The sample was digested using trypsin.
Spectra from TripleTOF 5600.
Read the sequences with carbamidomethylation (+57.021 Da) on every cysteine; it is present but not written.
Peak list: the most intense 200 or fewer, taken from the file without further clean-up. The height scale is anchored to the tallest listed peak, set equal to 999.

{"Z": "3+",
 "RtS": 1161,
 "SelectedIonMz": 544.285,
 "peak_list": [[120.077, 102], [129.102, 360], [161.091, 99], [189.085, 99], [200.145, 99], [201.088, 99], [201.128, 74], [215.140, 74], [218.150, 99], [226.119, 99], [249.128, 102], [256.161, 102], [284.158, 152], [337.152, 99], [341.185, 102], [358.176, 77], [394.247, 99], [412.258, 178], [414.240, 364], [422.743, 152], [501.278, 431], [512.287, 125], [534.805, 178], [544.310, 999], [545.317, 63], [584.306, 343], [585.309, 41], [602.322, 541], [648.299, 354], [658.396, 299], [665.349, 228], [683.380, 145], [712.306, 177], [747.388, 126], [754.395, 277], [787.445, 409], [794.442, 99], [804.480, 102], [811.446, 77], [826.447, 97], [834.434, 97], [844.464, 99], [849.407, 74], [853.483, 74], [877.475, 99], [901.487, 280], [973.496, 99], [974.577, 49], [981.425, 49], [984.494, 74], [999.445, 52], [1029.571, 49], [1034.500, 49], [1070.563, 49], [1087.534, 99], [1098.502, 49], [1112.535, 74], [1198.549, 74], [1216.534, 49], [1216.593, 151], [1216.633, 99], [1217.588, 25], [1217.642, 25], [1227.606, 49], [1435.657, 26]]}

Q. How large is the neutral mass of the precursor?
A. It is 1629.833 Da, since (m/z − 1.00728) × 3 gives that value.

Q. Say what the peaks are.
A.
218.150 → y2
844.464 → y7
422.743 → y7^2
973.496 → y8
1087.534 → y9
1216.593 → y10
665.349 → y11^2
189.085 → b2
129.102 → y1-18
826.447 → y7-18
284.158 → b3-18
161.091 → a2
1217.588 → y10 13C

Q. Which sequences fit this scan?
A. STIIENEQNLRDAK (confidence 99%)